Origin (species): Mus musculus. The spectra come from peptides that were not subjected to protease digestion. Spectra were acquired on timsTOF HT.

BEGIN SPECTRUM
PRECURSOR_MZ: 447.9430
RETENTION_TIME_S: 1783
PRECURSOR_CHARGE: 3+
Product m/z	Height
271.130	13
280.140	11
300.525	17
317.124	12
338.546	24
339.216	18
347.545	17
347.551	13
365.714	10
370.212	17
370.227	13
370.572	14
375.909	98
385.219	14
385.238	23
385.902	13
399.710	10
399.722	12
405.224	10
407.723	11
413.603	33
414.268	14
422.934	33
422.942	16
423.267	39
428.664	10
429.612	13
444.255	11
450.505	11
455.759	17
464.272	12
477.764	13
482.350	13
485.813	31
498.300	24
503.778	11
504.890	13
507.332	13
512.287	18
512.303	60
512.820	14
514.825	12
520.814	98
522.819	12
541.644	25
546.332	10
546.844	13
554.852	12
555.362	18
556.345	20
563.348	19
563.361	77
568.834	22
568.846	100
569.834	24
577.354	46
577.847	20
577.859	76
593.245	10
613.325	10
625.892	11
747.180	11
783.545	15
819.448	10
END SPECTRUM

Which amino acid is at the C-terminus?
It is glycine (G).

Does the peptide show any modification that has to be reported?
Modifications to report: none.

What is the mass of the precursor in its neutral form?
1340.807 Da [(m/z − 1.00728) × 3].

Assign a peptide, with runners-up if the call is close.
MRRDVRILLLG
Confidence: 99%

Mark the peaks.
520.814 (b8 2+), 512.303 (b8-NH3 2+), 577.354 (b9 2+), 568.834 (b9-NH3 2+), 455.759 (b7-NH3 2+), 783.545 (y7), 464.272 (b7 2+), 407.723 (b6 2+), 280.140 (b4 2+), 444.255 (b3)